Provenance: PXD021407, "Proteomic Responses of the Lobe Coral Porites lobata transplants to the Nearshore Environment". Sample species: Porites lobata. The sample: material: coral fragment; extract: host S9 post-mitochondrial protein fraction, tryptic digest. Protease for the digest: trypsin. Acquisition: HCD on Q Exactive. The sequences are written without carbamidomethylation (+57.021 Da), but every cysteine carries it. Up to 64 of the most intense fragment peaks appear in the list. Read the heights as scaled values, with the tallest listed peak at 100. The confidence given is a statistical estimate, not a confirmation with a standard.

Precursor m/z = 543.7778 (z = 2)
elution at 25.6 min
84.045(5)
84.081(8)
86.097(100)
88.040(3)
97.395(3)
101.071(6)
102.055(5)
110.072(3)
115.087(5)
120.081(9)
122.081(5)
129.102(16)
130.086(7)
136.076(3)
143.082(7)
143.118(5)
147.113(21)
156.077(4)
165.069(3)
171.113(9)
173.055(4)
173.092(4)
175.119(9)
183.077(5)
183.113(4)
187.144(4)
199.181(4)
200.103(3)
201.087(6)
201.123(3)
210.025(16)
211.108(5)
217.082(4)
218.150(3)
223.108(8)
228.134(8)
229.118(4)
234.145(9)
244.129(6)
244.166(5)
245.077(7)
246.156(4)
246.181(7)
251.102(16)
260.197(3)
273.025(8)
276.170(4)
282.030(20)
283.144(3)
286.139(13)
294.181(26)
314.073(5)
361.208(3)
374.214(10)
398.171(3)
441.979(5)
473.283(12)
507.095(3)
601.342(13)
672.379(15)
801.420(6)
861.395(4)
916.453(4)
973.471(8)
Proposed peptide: LGDEAQVQAR (high)
Modified residues: none
Formula: C44H75N15O17
Mass error: -5.0 ppm
Cleavages seen: 9 of 9
Taxon: Porites lobata
Order not fixed by the main ion series: none
Peaks accounted for: 84.045: Imm-E-H2O, 86.097: Imm-L/I, 88.040: Imm-D, 101.071: Imm-Q, 102.055: Imm-E, 143.118: a2, 171.113: b2, 175.119: y1, 246.156: y2, 286.139: b3, 374.214: y3, 473.283: y4, 601.342: y5, 672.379: y6, 801.420: y7, 916.453: y8, 973.471: y9